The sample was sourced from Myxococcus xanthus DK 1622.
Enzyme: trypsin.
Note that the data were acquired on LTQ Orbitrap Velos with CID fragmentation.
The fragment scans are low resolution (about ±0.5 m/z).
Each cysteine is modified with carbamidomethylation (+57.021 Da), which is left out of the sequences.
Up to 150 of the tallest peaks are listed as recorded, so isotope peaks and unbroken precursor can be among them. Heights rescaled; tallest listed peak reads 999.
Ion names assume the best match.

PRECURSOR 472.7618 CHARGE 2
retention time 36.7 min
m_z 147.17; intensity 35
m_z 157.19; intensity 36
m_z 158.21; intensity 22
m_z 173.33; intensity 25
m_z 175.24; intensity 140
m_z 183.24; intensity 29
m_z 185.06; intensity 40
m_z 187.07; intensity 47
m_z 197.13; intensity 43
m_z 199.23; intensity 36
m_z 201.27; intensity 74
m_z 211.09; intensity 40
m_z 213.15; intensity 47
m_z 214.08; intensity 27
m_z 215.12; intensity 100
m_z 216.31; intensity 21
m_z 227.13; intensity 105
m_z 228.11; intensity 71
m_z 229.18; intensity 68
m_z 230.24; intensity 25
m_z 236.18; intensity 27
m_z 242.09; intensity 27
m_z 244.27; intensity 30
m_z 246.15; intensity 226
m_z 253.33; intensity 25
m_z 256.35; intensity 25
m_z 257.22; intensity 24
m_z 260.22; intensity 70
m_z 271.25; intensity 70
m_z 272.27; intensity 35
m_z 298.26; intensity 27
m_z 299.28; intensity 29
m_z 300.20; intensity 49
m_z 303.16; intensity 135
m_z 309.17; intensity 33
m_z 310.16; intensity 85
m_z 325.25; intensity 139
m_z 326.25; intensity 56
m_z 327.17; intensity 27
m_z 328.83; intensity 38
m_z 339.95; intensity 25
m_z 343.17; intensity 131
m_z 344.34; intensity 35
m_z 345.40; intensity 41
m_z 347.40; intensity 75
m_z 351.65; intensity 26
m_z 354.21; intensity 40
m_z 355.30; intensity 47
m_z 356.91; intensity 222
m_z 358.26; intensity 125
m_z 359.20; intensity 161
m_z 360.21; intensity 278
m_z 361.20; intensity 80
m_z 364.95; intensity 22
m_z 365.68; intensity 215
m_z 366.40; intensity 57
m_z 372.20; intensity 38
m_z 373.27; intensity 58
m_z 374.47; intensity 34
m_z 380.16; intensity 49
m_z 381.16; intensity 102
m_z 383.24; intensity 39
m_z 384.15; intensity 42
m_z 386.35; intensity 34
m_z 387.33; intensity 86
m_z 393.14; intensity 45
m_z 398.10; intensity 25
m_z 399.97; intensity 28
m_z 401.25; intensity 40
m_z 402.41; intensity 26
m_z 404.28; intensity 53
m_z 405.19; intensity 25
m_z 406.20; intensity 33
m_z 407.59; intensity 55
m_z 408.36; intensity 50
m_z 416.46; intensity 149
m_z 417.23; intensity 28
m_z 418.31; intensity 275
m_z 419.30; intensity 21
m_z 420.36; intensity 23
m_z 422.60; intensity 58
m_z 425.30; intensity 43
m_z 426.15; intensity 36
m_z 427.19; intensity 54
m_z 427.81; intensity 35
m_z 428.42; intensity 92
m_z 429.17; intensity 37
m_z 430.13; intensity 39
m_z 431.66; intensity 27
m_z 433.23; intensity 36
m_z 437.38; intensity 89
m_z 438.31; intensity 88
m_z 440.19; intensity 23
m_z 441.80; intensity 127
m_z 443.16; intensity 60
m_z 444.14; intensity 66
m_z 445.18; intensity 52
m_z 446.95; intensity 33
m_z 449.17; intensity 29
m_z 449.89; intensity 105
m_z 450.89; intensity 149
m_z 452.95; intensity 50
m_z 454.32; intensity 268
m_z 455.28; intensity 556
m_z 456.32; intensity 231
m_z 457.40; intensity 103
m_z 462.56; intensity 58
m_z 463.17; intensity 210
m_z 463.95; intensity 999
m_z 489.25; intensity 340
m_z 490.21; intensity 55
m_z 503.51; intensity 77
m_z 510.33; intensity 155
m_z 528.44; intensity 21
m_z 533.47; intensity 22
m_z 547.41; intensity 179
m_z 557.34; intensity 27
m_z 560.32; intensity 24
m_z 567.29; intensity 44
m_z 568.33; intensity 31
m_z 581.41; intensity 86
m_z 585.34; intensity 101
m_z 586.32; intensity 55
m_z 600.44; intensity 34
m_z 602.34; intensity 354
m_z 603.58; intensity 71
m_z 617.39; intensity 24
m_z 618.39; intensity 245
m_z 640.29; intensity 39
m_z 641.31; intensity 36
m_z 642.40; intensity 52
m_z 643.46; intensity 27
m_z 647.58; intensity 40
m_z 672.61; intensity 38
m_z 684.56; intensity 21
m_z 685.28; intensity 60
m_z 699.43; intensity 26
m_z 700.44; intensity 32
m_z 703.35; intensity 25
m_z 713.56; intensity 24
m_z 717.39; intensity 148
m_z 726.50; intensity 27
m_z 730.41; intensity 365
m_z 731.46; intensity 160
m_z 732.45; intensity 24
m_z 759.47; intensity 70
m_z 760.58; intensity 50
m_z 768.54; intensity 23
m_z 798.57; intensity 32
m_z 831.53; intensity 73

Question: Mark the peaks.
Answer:
175.24  y1+
197.13  b2-H2O+
215.12  b2+
246.15  y2+
303.16  y3+
325.25  b3-H2O+
343.17  b3+
360.21  y4+
361.20  y4+ 13C
365.68  y7++
416.46  y8++
463.95  parent-H2O++
489.25  y5+
490.21  y5+ 13C
567.29  b5-H2O+
585.34  b5+
602.34  y6+
642.40  b6+
643.46  b6+ 13C
699.43  b7+
730.41  y7+
731.46  y7+ 13C

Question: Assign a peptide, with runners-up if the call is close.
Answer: LTQIEGGAR - 0.99

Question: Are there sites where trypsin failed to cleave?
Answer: Missed cleavages: none.

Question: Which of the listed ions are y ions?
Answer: y1, y2, y3, y4, y5, y6, y7 and y8.

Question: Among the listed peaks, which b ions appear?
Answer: b2, b3, b5, b6 and b7.